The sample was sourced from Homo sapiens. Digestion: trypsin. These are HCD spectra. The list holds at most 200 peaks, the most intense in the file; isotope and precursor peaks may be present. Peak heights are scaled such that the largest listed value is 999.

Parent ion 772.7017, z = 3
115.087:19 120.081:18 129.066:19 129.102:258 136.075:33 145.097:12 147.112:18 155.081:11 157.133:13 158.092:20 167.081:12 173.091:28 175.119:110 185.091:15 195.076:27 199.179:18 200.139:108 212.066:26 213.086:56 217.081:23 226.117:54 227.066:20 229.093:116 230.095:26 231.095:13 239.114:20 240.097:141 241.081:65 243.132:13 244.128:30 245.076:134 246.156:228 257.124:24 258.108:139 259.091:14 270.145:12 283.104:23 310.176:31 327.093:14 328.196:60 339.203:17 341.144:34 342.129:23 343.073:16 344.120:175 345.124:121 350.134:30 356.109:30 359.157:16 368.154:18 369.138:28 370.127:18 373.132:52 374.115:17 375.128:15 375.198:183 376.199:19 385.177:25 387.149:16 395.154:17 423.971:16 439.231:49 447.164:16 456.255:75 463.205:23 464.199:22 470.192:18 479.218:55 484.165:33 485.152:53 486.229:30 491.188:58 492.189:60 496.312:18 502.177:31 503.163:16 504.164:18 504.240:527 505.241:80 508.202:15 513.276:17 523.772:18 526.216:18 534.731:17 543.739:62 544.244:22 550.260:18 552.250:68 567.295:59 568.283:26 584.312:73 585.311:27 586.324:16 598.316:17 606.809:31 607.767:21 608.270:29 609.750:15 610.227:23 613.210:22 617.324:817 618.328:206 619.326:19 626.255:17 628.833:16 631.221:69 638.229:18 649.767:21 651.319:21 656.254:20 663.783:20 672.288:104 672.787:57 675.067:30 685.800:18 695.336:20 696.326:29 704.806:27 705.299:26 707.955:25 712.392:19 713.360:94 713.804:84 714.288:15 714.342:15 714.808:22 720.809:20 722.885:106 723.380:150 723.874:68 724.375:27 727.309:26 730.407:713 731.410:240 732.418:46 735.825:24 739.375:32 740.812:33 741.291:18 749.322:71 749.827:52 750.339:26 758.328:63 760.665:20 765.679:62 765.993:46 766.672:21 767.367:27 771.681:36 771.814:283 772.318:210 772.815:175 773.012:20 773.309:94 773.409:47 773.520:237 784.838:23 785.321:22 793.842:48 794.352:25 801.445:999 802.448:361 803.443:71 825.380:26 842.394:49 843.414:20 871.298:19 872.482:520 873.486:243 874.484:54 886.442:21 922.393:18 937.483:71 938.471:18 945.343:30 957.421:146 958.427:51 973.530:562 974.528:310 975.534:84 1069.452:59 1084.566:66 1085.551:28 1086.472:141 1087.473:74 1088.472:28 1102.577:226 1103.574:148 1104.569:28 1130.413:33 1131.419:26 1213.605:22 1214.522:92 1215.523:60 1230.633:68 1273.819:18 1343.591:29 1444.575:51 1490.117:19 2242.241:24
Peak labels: int TA-CO (145.10); int TA-H2O (155.08); y(1)-NH3 (158.09); int TA (173.09); y(1) (175.12); int ET-H2O (213.09); int ED-CO (217.08); int TAA-H2O (226.12); int ED-H2O (227.07); int ET (231.10); int QE-H2O (240.10); int EE-H2O (241.08); int LE (243.13); int TAA (244.13); int ED (245.08); y(2) (246.16); int QQ (257.12); int QE (258.11); int EE (259.09); int QET-H2O (341.14); int QET (359.16); int QEE-H2O (369.14); int DEQ (373.13); y(3) (375.20); y(3) 13C (376.20); int QEE (387.15); y(4)-H2O (486.23); int QEED (502.18); int EEDE (503.16); y(4) (504.24); y(4) 13C (505.24); y(11)-H2O(2+) (606.81); y(5) (617.32); y(5) 13C (618.33); y(5) 13C2 (619.33); y(6)-H2O (712.39); b(11)-H2O(2+) (713.80); b(11)-NH3(2+) (714.29); y(6) (730.41); y(6) 13C (731.41); y(6) 13C2 (732.42); b(12)-H2O(2+) (749.32); b(12)-H2O(2+) 13C (749.83); b(12)(2+) (758.33); b(13)-H2O(2+) (784.84); b(13)-NH3(2+) (785.32); b(13)(2+) (793.84); y(7) (801.45); y(7) 13C (802.45); y(8) (872.48); y(8) 13C (873.49); y(8) 13C2 (874.48); y(9) (973.53); y(9) 13C (974.53); y(9) 13C2 (975.53); y(10)-H2O (1084.57); y(10)-NH3 (1085.55); y(10) (1102.58); y(10) 13C (1103.57); y(10) 13C2 (1104.57); y(11)-NH3 (1213.61); y(11) (1230.63); b(11) (1444.58)
Ranked matches:
  (carb)-RQQQEEDEQETAALLEEAR - 0.90
PTMs: carbamylation on the N-terminus
Chemical formula: C92H150N30O40
Error: +8.9 ppm
Intensity explained: 58%
Bonds covered: 11 of 18
Observed mass: 2315.083 Da
Order not fixed by the main ion series: R1-E8